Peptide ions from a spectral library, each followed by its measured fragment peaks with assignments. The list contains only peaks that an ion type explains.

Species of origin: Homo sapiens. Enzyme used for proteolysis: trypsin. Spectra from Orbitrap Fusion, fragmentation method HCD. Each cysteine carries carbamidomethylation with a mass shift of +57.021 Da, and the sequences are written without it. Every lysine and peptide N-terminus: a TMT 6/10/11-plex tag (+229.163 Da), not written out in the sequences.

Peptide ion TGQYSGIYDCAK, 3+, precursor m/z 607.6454
133.043/141 <Imm-C(cam)>
136.075/999 <Imm-Y>
230.170/684 <intact tag>
331.218/137 <b1>
376.275/582 <y1>
388.242/61 <b2>
447.312/493 <y2>
488.306/99 <a3>
516.295/420 <b3>
679.362/109 <b4>
722.367/408 <y4>
766.394/207 <b5>
795.420/68 <a6>
805.402/70 <b6-H2O>
823.413/748 <b6>
885.428/172 <y5>
908.503/211 <a7>
936.501/151 <b7>
Estimated probability: 99%

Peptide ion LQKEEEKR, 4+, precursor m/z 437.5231
158.092/108 <y1-NH3>
175.118/653 <y1>
230.169/999 <intact tag>
266.691/873 <y2(2+)>
315.260/90 <a1>
331.211/252 <y3(2+)>
343.254/205 <b1>
395.733/368 <y4(2+)>
414.788/280 <b3(2+)>
479.312/222 <b4(2+)>
515.344/116 <y2-NH3>
524.980/425 <b7(3+)>
543.830/321 <b5(2+)>
608.355/255 <b6(2+)>
616.346/103 <KEE internal>
Estimated probability: 99%

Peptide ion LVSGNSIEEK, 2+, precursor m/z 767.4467
230.169/999 <intact tag>
315.258/227 <a1>
343.253/439 <b1>
376.274/295 <y1>
414.325/69 <a2>
442.321/211 <b2>
505.318/158 <y2>
529.355/103 <b3>
586.375/49 <b4>
634.359/162 <y3>
700.414/101 <b5>
747.439/57 <y4>
758.437/60 <prec-H2O(2+)>
758.937/61 <prec-NH3(2+)>
787.448/140 <b6>
900.537/74 <b7>
1005.541/103 <y7>
1029.576/114 <b8>
1092.568/223 <y8>
1158.616/78 <b9>
1191.638/185 <y9>
Estimated probability: 99%

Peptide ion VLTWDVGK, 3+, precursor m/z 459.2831
159.091/447 <Imm-W>
230.170/351 <intact tag>
301.244/92 <a1>
329.237/264 <b1>
376.274/213 <y1>
433.296/999 <y2>
442.322/316 <b2>
515.375/71 <a3>
525.357/111 <b3-H2O>
532.362/175 <y3>
543.368/324 <b3>
647.392/126 <y4>
844.477/273 <b5>
Estimated probability: 99%